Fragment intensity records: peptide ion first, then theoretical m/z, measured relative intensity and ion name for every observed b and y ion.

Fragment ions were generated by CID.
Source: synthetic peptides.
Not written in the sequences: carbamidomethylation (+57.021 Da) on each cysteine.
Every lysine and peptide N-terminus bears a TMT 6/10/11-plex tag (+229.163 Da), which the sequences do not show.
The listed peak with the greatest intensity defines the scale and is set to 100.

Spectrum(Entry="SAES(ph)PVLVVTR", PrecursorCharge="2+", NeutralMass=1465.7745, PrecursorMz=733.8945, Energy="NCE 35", peaks=[(276.167, 3, "y2"), (317.202, 11, "b1"), (343.732, 6, "y6 2+"), (375.235, 8, "y3"), (388.239, 5, "b2"), (392.258, 1, "y7 2+"), (474.303, 21, "y4"), (475.757, 7, "y8 2+"), (517.282, 17, "b3"), (540.278, 2, "y9 2+"), (575.797, 5, "y10 2+"), (587.388, 35, "y5"), (686.456, 51, "y6"), (781.333, 4, "b5"), (783.509, 100, "y7"), (880.401, 8, "b6"), (950.507, 7, "y8"), (993.486, 15, "b7"), (1079.550, 1, "y9"), (1092.554, 12, "b8"), (1150.587, 10, "y10"), (1191.622, 3, "b9"), (1292.670, 4, "b10")])

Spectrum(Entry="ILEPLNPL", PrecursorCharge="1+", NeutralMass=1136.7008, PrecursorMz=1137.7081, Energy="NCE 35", peaks=[(343.198, 5, "y3"), (456.282, 9, "y4"), (553.334, 6, "y5"), (585.381, 53, "b3"), (682.434, 5, "b4"), (795.461, 21, "y7"), (909.561, 100, "b6"), (1006.613, 11, "b7")])

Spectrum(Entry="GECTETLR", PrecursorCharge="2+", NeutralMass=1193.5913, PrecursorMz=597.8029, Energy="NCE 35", peaks=[(175.119, 16, "y1"), (287.192, 2, "b1"), (288.203, 8, "y2"), (389.251, 32, "y3"), (390.189, 10, "y6 2+"), (416.234, 26, "b2"), (518.293, 6, "y4"), (576.265, 100, "b3"), (619.341, 9, "y5"), (677.313, 19, "b4"), (779.372, 21, "y6"), (806.355, 56, "b5"), (907.403, 34, "b6"), (908.414, 17, "y7"), (1020.487, 40, "b7")])

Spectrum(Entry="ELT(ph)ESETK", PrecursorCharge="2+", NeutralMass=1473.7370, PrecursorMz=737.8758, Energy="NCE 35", peaks=[(347.203, 7, "y4 2+"), (359.213, 27, "b1"), (376.276, 39, "y1"), (411.724, 6, "y5 2+"), (472.297, 27, "b2"), (477.323, 39, "y2"), (502.231, 5, "y6 2+"), (558.773, 5, "y7 2+"), (606.366, 26, "y3"), (653.311, 25, "b3"), (693.398, 100, "y4"), (782.353, 14, "b4"), (822.441, 100, "y5"), (869.385, 8, "b5"), (998.428, 14, "b6"), (1003.455, 2, "y6"), (1099.476, 7, "b7"), (1116.539, 7, "y7")])

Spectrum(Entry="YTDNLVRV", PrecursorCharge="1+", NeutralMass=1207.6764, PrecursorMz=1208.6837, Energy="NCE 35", peaks=[(393.234, 2, "b1"), (486.340, 2, "y4"), (600.383, 100, "y5"), (609.308, 15, "b3"), (715.410, 5, "y6"), (723.351, 9, "b4"), (816.457, 2, "y7"), (836.435, 24, "b5"), (935.504, 27, "b6"), (1091.605, 39, "b7")])

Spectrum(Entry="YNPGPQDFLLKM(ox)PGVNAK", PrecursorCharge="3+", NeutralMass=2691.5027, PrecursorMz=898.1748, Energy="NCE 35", peaks=[(376.276, 9, "y1"), (393.234, 9, "b1"), (407.753, 2, "y6 2+"), (447.313, 5, "y2"), (507.276, 29, "b2"), (561.356, 9, "y3"), (604.329, 3, "b3"), (659.899, 5, "y8 2+"), (660.424, 6, "y4"), (661.351, 8, "b4"), (716.442, 4, "y9 2+"), (717.446, 6, "y5"), (772.984, 2, "y10 2+"), (814.498, 94, "y6"), (846.518, 22, "y11 2+"), (866.495, 100, "b11 2+"), (886.462, 4, "b6"), (904.031, 1, "y12 2+"), (940.013, 34, "b12 2+"), (961.534, 7, "y7"), (988.539, 2, "b13 2+"), (1001.489, 28, "b7"), (1016.587, 4, "y14 2+"), (1017.050, 6, "b14 2+"), (1045.098, 7, "y15 2+"), (1066.584, 7, "b15 2+"), (1093.624, 32, "y16 2+"), (1123.606, 4, "b16 2+"), (1148.557, 4, "b8"), (1150.646, 8, "y17 2+"), (1159.124, 3, "b17 2+"), (1261.641, 6, "b9"), (1318.792, 3, "y8"), (1374.725, 5, "b10"), (1431.876, 1, "y9"), (1731.983, 1, "b11")])

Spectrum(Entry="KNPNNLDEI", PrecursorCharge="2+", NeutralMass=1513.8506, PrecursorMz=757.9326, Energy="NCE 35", peaks=[(456.787, 3, "b4 2+"), (513.808, 21, "b5 2+"), (570.351, 12, "b6 2+"), (587.428, 6, "b1"), (627.864, 100, "b7 2+"), (692.385, 27, "b8 2+"), (701.471, 22, "b2"), (814.394, 3, "y7"), (912.567, 2, "b4"), (928.437, 1, "y8"), (1026.610, 1, "b5")])

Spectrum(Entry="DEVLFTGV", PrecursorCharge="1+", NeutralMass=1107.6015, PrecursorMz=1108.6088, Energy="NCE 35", peaks=[(345.197, 9, "b1"), (474.240, 30, "b2"), (573.308, 47, "b3"), (686.392, 86, "b4"), (833.461, 100, "b5"), (934.508, 74, "b6"), (991.530, 30, "b7")])

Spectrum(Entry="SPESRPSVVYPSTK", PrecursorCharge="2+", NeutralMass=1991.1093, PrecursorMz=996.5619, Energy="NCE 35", peaks=[(317.202, 8, "b1"), (376.276, 15, "y1"), (477.323, 13, "y2"), (543.298, 16, "b3"), (564.355, 6, "y3"), (584.830, 2, "b9 2+"), (630.330, 4, "b4"), (661.408, 100, "y4"), (666.361, 6, "b10 2+"), (681.901, 2, "y10 2+"), (714.888, 3, "b11 2+"), (725.417, 94, "y11 2+"), (758.404, 6, "b12 2+"), (786.431, 25, "b5"), (789.938, 2, "y12 2+"), (808.928, 4, "b13 2+"), (824.472, 47, "y5"), (838.464, 40, "y13 2+"), (883.484, 1, "b6"), (923.540, 17, "y6"), (970.516, 4, "b7"), (1022.608, 5, "y7"), (1069.584, 7, "b8"), (1109.640, 2, "y8"), (1168.652, 21, "b9"), (1206.693, 49, "y9"), (1331.716, 48, "b10"), (1362.794, 2, "y10"), (1449.826, 16, "y11"), (1515.800, 4, "b12"), (1616.848, 6, "b13"), (1675.922, 16, "y13")])

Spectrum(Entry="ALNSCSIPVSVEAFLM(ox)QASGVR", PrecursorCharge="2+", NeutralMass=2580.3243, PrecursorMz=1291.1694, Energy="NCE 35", peaks=[(414.291, 1, "b2"), (528.334, 2, "b3"), (615.366, 2, "b4"), (764.372, 1, "y7"), (775.397, 4, "b5"), (862.429, 12, "b6"), (877.456, 1, "y8"), (975.513, 24, "b7"), (1072.566, 2, "b8"), (1095.562, 3, "y10"), (1171.634, 6, "b9"), (1224.604, 4, "y11"), (1258.666, 100, "b10"), (1323.673, 1, "y12"), (1357.735, 1, "b11"), (1410.705, 4, "y13"), (1486.777, 3, "b12"), (1557.814, 1, "b13"), (1606.826, 19, "y15"), (1704.883, 2, "b14"), (1719.910, 1, "y16"), (1806.942, 1, "y17"), (1817.967, 1, "b15")])

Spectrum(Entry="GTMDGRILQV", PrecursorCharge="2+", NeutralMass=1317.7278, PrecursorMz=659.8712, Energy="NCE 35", peaks=[(246.145, 1, "y2"), (287.192, 2, "b1"), (343.221, 1, "y6 2+"), (388.239, 3, "b2"), (424.218, 10, "b6 2+"), (472.313, 6, "y4"), (480.760, 1, "b7 2+"), (519.280, 5, "b3"), (537.302, 9, "b8 2+"), (601.332, 52, "b9 2+"), (628.414, 3, "y5"), (634.307, 100, "b4"), (685.436, 95, "y6"), (691.328, 2, "b5"), (800.462, 3, "y7"), (847.429, 2, "b6"), (931.503, 3, "y8"), (1032.551, 3, "y9"), (1073.598, 2, "b8")])

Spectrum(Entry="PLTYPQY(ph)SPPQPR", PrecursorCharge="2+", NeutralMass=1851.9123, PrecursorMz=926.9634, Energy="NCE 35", peaks=[(272.172, 5, "y2"), (440.307, 18, "b2"), (497.283, 9, "y4"), (541.355, 33, "b3"), (594.336, 35, "y5"), (681.368, 9, "y6"), (704.418, 52, "b4"), (801.471, 2, "b5"), (929.529, 1, "b6"), (1052.456, 4, "y8"), (1149.509, 100, "y9"), (1172.559, 5, "b7"), (1259.591, 12, "b8"), (1312.572, 28, "y10"), (1413.620, 15, "y11"), (1526.704, 3, "y12"), (1581.755, 18, "b11"), (1678.808, 3, "b12")])